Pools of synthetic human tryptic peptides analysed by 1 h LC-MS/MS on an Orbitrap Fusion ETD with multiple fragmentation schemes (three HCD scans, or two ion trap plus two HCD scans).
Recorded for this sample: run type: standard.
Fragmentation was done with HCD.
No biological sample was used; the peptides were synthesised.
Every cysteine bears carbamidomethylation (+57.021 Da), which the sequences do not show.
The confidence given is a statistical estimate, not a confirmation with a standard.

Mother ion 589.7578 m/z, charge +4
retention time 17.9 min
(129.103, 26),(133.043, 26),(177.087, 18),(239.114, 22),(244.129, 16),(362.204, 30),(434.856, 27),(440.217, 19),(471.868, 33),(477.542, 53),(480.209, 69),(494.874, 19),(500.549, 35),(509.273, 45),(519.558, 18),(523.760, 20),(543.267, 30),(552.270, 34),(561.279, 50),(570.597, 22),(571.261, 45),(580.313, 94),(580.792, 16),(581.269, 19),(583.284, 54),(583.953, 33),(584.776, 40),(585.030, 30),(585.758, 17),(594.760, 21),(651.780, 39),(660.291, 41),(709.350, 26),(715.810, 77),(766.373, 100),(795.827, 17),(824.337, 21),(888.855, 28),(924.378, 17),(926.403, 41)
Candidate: THTGEKPYNCNQCGEAFSQK
Conf.: 90%
Modified residues: only the fixed ones | Molecular formula: C97H146N30O35S2 | Calculated monoisotopic mass: 2355.0008 Da | Precursor mass error: +0.5 ppm | Intensity explained: 52% | Bonds covered: 9 of 19 | Neutral mass: 2355.002 Da
Interpreted peaks:
129.103	y1-H2O
133.043	C(cam) immonium
239.114	b2
362.204	y3
434.856	b11+++
477.542	b12+++
509.273	y4
580.313	y5
585.758	b10-H2O++
594.760	b10++
651.780	b11++
709.350	y6
715.810	b12++
766.373	y7
795.827	b13++
824.337	b14++
888.855	b15++
924.378	b16++
926.403	y8